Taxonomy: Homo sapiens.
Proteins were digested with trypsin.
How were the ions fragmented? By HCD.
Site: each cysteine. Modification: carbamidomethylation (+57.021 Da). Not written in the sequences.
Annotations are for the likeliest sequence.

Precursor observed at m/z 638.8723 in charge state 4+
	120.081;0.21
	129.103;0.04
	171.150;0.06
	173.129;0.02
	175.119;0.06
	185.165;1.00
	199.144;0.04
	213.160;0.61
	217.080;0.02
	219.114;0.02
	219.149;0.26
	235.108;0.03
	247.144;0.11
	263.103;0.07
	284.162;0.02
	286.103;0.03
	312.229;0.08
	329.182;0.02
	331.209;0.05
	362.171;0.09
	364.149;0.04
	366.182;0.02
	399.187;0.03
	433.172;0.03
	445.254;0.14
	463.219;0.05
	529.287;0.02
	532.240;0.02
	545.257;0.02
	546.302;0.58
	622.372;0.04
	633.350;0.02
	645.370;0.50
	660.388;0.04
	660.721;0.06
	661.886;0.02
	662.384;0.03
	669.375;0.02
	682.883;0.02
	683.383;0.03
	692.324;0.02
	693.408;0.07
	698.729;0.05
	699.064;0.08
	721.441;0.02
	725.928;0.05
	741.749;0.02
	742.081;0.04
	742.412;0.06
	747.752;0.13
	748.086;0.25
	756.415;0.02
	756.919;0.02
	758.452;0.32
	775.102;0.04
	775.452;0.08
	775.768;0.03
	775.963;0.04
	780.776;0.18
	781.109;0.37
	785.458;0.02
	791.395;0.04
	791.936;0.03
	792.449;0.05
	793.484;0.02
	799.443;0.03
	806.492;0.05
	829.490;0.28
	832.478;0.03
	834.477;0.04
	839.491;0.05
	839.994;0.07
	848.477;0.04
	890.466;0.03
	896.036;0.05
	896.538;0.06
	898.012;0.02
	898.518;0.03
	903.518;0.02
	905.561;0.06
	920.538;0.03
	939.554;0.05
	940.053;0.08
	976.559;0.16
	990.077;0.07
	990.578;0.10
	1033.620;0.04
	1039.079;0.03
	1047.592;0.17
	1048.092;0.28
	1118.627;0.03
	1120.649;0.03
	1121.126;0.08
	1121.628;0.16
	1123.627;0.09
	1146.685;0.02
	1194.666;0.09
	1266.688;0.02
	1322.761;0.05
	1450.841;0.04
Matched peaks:
y(1): 175.119
y(3): 331.209
y(4): 445.254
y(5): 546.302
y(6): 645.370
y(7): 758.452
y(8): 829.490
y(9): 976.559
y(10): 1123.627
y(11): 1194.666
y(12): 1322.761
y(12)²⁺: 661.886
y(13)²⁺: 725.928
y(15)²⁺: 839.491
y(16)²⁺: 896.036
y(17)²⁺: 939.554
y(18)²⁺: 990.077
y(18)³⁺: 660.388
y(19)²⁺: 1047.592
y(19)³⁺: 698.729
y(20)²⁺: 1121.126
y(20)³⁺: 747.752
y(21)³⁺: 780.776
b(2): 213.160
b(3): 312.229
b(16)²⁺: 898.012
y(19)-NH3²⁺: 1039.079
a(2): 185.165
int(VV-CO): 171.150
int(VV): 199.144
int(DT): 217.080
int(AF): 219.114
int(VF-CO): 219.149
int(FD-CO): 235.108
int(VF): 247.144
int(FD): 263.103
int(SLQ): 329.182
int(VFD): 362.171
int(FDT): 364.149
int(AFF): 366.182
int(VFDT): 463.219
immonium F: 120.081
y(18)³⁺+i: 660.721
y(12)²⁺+i: 662.384
y(19)³⁺+i: 699.064
y(20)³⁺+i: 748.086
y(21)³⁺+i: 781.109
y(15)²⁺+i: 839.994
y(16)²⁺+i: 896.538
b(16)²⁺+i: 898.518
y(17)²⁺+i: 940.053
y(18)²⁺+i: 990.578
y(19)²⁺+i: 1048.092
y(20)²⁺+i: 1121.628
Interpretation: LVVFDTSLQVKKAFFALVTNGVR
Conf.: 0.99
Other contenders: none found
PTMs: none; Calculated mass: 2551.4526 Da; Intensity explained: 84%; Bond coverage: 19 of 22; From protein: 5'-AMP-activated protein kinase subunit gamma-1 (PRKAG1, P54619); Location: 48-70; Organism: Homo sapiens; Observed mass: 2551.460 Da